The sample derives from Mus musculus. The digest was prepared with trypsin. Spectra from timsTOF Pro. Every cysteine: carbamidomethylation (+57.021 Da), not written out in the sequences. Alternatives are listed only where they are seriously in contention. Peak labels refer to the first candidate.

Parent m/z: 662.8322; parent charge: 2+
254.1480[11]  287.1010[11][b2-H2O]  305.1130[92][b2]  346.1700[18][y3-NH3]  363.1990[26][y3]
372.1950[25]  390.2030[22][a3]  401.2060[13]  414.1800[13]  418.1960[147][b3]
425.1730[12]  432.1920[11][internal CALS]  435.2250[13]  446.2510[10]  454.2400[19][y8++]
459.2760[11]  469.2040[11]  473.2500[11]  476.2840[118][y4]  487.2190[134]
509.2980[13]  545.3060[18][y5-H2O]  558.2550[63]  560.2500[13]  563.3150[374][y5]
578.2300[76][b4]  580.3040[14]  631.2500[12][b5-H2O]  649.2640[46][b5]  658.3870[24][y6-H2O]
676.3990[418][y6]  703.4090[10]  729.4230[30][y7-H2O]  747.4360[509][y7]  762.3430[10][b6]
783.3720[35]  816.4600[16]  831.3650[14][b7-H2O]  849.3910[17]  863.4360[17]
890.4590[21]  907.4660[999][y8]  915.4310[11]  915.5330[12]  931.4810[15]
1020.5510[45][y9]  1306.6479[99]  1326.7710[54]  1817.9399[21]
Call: [Formyl]-EFICALSITSR (prob. 90%)
PTMs: formylation on the N-terminus | Theoretical neutral mass: 1323.6493 Da | Error: +0.4 ppm | Intensity explained: 81% | Bonds covered: 7 of 10 | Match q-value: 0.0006 | Protein match: Visinin-like protein 1 (Vsnl1, P62761) | Protein positions: 84-94 | Protein's organism: Mus musculus | Neutral mass: 1323.650 Da | Residues the ladder does not order: E1-F2, T9-R11